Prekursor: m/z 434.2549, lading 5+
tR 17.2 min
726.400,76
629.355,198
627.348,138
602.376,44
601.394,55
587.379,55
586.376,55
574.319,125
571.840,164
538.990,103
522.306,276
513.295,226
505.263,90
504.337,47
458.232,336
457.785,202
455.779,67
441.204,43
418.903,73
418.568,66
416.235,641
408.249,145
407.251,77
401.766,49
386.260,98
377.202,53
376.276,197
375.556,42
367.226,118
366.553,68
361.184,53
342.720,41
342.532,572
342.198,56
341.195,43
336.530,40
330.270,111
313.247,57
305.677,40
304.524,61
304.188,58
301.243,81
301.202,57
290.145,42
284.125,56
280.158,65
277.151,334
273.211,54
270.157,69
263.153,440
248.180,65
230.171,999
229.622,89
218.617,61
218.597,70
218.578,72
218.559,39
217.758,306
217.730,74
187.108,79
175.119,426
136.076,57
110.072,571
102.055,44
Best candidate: (tmt)-ADHK(tmt)DVEVK(tmt)PADR - 99%
PTMs: a TMT 6/10/11-plex tag on the N-terminus, a TMT 6/10/11-plex tag on K4 and a TMT 6/10/11-plex tag on K9 | Theoretical neutral mass: 2166.2366 Da | Precursor error: +0.7 ppm | Species: Rattus norvegicus
What each peak is: imm. E (102.055) | imm. H (110.072) | y1 (175.119) | y4++ (229.622) | intact tag (230.171) | a1 (273.211) | b3++ (277.151) | int PAD (284.125) | y2 (290.145) | b4+++ (304.188) | b4+++ isotope (304.524) | b5+++ (342.532) | y3 (361.184) | b6+++ (375.556) | y5++ (408.249) | b2 (416.235) | b7+++ (418.568) | b7+++ isotope (418.903) | y4-NH3 (441.204) | b4++ (455.779) | y6++ (457.785) | y4 (458.232) | b5++ (513.295) | y7++ (522.306) | y10+++ (538.990) | y8++ (571.840) | int EVK(tmt) (586.376) | b7++ (627.348) | y9++ (629.355)

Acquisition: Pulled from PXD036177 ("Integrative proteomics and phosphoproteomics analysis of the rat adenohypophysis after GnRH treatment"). Species sampled: Rattus norvegicus. Sample details: material: adenohypophysis; multiplexed conditions: negative control and GnRH (gonadorelin) treated. Digestion was done with trypsin. The instrument in this experiment was Q Exactive HF; ions were fragmented by HCD.